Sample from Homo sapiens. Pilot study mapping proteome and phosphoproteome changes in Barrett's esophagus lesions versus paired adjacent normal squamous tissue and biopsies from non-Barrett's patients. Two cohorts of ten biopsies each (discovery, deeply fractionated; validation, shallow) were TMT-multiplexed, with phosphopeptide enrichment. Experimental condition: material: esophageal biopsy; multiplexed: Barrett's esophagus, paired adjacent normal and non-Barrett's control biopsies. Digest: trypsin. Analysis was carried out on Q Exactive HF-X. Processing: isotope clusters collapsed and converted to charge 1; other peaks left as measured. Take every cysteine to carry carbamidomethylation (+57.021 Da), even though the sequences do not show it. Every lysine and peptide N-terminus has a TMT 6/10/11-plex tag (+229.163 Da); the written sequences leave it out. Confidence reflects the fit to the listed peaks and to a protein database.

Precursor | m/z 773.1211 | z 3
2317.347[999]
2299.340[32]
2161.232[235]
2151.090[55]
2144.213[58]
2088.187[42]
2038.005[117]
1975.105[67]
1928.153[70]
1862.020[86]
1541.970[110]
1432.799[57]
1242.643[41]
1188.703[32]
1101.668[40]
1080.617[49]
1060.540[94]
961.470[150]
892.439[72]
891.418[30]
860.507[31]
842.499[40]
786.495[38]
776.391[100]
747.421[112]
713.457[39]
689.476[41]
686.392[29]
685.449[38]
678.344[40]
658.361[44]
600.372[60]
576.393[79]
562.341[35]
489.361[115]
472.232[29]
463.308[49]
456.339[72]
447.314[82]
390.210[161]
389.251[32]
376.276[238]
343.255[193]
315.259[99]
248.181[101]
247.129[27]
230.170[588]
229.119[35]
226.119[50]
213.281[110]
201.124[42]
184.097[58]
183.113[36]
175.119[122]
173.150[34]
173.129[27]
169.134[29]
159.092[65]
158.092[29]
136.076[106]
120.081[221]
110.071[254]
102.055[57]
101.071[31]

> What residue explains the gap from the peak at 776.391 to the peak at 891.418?
Subtraction gives 115.027, which matches the residue mass of aspartate (D) (115.027).

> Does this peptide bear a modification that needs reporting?
No, there is none to report.

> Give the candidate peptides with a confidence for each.
LIGTATVALKDLTGDQSR
Probability correct: 99%
Competing matches: -

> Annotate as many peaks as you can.
y1 +R = 175.119, y3 +QS = 390.210, y7 = 776.391, y8 +D = 891.418, y11 +ALK = 1432.799, y16 = 1862.020, y17 +I = 1975.105, b1 +L = 343.255, b2 +I = 456.339, b5 +GTA = 685.449, b6 +T = 786.495, b11 = 1541.970, b15 = 1928.153, y1-17 = 158.092, a1 = 315.259, precursor = 2317.347, immonium Q = 101.071, intact tag = 230.170

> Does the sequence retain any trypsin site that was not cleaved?
1 found, after K10.

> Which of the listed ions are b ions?
b1, b2, b5, b6, b11 and b15.